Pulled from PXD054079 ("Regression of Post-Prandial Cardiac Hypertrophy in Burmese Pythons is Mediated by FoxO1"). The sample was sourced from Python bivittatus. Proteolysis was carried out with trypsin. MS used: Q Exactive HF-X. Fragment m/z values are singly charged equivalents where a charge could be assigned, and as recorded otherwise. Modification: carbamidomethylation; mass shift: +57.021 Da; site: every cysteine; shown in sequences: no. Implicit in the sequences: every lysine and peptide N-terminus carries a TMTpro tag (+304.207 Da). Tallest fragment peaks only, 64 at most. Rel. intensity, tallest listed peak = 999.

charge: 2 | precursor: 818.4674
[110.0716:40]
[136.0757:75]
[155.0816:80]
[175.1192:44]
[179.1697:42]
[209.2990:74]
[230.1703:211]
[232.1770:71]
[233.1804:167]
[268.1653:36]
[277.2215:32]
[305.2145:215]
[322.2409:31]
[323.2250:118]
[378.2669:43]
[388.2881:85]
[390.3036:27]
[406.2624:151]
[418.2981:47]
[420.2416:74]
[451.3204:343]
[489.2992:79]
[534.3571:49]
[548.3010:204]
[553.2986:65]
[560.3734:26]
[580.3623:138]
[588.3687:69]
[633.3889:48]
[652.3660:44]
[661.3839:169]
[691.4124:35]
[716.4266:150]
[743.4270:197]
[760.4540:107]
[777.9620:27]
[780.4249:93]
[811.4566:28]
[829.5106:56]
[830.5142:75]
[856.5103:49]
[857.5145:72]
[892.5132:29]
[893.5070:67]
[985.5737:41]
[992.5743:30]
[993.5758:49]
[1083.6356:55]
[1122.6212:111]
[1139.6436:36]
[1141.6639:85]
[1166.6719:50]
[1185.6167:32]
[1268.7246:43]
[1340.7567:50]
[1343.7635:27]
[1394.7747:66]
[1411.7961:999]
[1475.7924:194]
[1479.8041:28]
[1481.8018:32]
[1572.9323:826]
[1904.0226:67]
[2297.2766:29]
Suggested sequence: TM(ox)VQLYEK
P(correct): 99%
PTMs: oxidation on M2 | Share of listed intensity explained: 31% | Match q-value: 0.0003 | Order taken from the database: none
Assignments: 136.0757: imm Y, 305.2145: cleaved tag, 378.2669: a1, 406.2624: b1, 420.2416: y4-NH3 2+, 451.3204: y1, 489.2992: b2-CH4SO, 553.2986: b2, 580.3623: y2, 588.3687: b3-CH4SO, 652.3660: b3, 716.4266: b4-CH4SO, 743.4270: y3, 780.4249: b4, 829.5106: b5-CH4SO, 856.5103: y4, 893.5070: b5, 992.5743: b6-CH4SO, 1083.6356: y6, 1166.6719: y7-CH4SO, 1185.6167: b7